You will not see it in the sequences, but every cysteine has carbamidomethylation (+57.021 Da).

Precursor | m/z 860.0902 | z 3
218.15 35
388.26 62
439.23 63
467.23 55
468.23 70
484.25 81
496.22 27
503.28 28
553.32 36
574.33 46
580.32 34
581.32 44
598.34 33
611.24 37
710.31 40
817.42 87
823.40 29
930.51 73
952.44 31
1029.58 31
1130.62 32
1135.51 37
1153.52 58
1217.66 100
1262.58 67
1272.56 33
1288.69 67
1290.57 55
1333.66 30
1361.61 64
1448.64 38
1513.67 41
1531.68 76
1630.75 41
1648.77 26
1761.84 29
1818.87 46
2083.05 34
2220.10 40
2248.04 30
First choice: AESAHDVIENSHASTVLGWADGLAK
ID confidence: 0.99
Theoretical neutral mass: 2577.2459 Da | Precursor mass error: +1.1 ppm | From protein: 1-deoxy-D-xylulose-5-phosphate synthase (dxs2, A0ABY3YX40) | Residues: 103-127 | Neutral mass: 2577.249 Da | Residues the ladder does not order: A1-A4, N10-S11, A24-K25
Peak labels:
218.15 35 y2
388.26 62 y4
439.23 63 unassigned
467.23 55 unassigned
468.23 70 unassigned
484.25 81 unassigned
496.22 27 b5
503.28 28 y5
553.32 36 unassigned
574.33 46 y6
580.32 34 unassigned
581.32 44 unassigned
598.34 33 unassigned
611.24 37 b6
710.31 40 b7
817.42 87 y8
823.40 29 b8
930.51 73 y9
952.44 31 b9
1029.58 31 y10
1130.62 32 y11
1135.51 37 b11-H2O
1153.52 58 b11
1217.66 100 y12
1262.58 67 a12
1272.56 33 b12-H2O
1288.69 67 y13
1290.57 55 b12
1333.66 30 unassigned
1361.61 64 b13
1448.64 38 b14
1513.67 41 unassigned
1531.68 76 b15-H2O
1630.75 41 b16-H2O
1648.77 26 b16
1761.84 29 b17
1818.87 46 b18
2083.05 34 y20
2220.10 40 y21
2248.04 30 b22

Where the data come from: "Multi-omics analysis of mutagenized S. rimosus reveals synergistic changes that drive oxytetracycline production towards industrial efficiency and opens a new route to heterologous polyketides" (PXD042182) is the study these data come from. In terms of species, the sample is from Streptomyces rimosus subsp. rimosus. Conditions of this sample: material: cells. The peptides come from proteins digested with trypsin. Instrument | Q Exactive HF. Multiply charged fragments may be listed at their singly charged m/z, since the data were charge-deconvoluted.